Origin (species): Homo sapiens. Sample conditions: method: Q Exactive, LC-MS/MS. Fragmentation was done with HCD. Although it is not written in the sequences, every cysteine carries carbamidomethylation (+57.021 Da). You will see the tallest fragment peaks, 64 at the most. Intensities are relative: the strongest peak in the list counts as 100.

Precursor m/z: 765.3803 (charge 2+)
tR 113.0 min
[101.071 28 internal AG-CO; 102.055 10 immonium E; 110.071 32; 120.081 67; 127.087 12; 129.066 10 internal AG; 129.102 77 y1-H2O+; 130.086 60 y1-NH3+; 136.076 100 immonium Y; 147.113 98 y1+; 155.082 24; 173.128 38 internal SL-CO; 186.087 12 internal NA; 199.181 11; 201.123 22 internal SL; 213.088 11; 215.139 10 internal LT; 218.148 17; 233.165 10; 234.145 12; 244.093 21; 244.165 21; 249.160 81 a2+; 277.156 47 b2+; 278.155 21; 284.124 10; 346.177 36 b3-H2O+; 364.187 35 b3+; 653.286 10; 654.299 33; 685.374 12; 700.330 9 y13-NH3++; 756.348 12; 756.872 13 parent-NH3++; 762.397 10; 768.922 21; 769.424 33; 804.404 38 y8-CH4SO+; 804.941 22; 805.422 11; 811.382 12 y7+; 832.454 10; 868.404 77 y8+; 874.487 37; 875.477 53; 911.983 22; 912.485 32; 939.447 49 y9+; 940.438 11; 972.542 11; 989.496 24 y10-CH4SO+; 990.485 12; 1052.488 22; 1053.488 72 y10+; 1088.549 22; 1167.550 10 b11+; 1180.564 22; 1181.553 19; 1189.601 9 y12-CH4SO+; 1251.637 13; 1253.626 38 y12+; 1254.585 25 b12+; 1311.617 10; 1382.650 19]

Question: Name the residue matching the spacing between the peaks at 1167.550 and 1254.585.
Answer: Spacing 87.035 -> serine (S), residue mass 87.032.

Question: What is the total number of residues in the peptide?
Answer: 14 residues.

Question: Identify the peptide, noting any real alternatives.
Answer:
1. LYSLNAGSLTM[Oxidation]SEK | confident, 99%